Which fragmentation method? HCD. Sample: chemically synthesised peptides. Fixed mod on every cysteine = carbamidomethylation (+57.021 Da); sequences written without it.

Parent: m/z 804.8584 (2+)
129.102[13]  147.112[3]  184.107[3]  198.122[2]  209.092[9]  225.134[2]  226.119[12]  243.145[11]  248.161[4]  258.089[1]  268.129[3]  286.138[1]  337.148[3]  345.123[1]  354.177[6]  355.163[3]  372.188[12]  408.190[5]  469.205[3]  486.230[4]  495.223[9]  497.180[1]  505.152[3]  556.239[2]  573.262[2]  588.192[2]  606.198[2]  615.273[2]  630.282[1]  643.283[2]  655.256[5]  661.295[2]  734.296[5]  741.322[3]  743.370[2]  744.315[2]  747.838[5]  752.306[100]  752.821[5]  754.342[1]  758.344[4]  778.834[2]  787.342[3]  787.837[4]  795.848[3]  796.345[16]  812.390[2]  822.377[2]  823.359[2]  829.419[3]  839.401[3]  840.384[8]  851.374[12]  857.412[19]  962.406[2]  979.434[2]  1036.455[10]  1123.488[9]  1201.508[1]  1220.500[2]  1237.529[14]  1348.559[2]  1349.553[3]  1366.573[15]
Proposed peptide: NKENSGQVPCSCTK (0.99)
Chemical formula: C62H105N21O25S2
Monoisotopic mass: 1607.7032 Da
Precursor error: -0.6 ppm
Matched intensity: 86%
Bond coverage: 13 of 13
Observed mass: 1607.702 Da
Order not shown by the fragments: none
Interpreted peaks:
ion	m/z
y1-H2O	129.102
y1	147.112
b2-H2O	225.134
b2-NH3	226.119
b2	243.145
y2	248.161
int(PC)	258.089
int(PCS)	345.123
b3-H2O	354.177
b3-NH3	355.163
b3	372.188
y3	408.190
b4-NH3	469.205
b4	486.230
y4	495.223
int(PCSC)	505.152
b5-NH3	556.239
b5	573.262
int(PCSCT)	606.198
b6	630.282
y5	655.256
y6-H2O	734.296
b7-NH3	741.322
y13++	747.838
y6	752.306
b7	758.344
parent-H2O++	795.848
parent-NH3++	796.345
a8	829.419
b8-H2O	839.401
b8-NH3	840.384
y7	851.374
b8	857.412
y8-NH3	962.406
y8	979.434
y9	1036.455
y10	1123.488
y11-NH3	1220.500
y11	1237.529
y12-H2O	1348.559
y12-NH3	1349.553
y12	1366.573